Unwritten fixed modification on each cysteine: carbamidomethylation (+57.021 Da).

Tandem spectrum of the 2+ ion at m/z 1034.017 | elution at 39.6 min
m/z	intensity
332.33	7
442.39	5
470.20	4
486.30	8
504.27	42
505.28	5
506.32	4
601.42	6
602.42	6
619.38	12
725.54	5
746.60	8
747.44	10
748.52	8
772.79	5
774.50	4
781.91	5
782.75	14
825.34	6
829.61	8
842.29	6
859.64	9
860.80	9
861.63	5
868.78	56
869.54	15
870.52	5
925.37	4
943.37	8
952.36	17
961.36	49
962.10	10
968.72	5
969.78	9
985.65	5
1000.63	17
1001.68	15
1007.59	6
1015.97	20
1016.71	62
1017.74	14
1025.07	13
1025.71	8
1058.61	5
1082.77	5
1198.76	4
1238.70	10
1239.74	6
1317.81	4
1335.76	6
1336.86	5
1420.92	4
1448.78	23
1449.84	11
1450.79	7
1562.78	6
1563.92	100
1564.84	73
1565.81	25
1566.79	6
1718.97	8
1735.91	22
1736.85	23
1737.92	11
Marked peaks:
  504.27 y5
  619.38 y6
  829.61 y8
  985.65 y9
  1198.76 y11
  506.32 b5
  1238.70 b11
  1448.78 b13
  1563.92 b14
  782.75 b14(2+)
  961.36 b18(2+)
  486.30 y5-H2O
  601.42 y6-H2O
  1420.92 a13
  859.64 y16-H2O(2+) or b16-H2O(2+)
  868.78 y16(2+) or b16(2+)
  1735.91 y16 or b16
  1025.07 precursor-H2O(2+)
  505.28 y5 iso1
  1239.74 b11 iso1
  1449.84 b13 iso1
  1564.84 b14 iso1
Call: AFLSSPEHVNRPIN(deam)GN(deam)GKQ (high)
Mods: deamidation on N14 and deamidation on N16
Theoretical neutral mass: 2066.0181 Da
Neutral mass: 2066.019 Da
Order not shown by the fragments: A1-S5, P6-H8, V9-N10, P12-I13, G15-K18

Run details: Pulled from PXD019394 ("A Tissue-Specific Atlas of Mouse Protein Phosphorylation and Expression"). Taxon: Mus musculus. Part of a tissue atlas of mouse protein expression and phosphorylation across nine tissues. These runs hold brain protein expression profiled by GeLC-MS, with 12 gel slices, and testis phosphoproteome profiled by SCX fractionation and IMAC enrichment, with 12 fractions each injected twice. Recorded for this sample: run type: fraction series; material: brain; extract: whole proteome, in-gel tryptic digest; fraction: 11. Digestion protease: trypsin. The instrument in this experiment was LTQ Orbitrap; ions were fragmented by CID. Fragment tolerance: 0.5 m/z.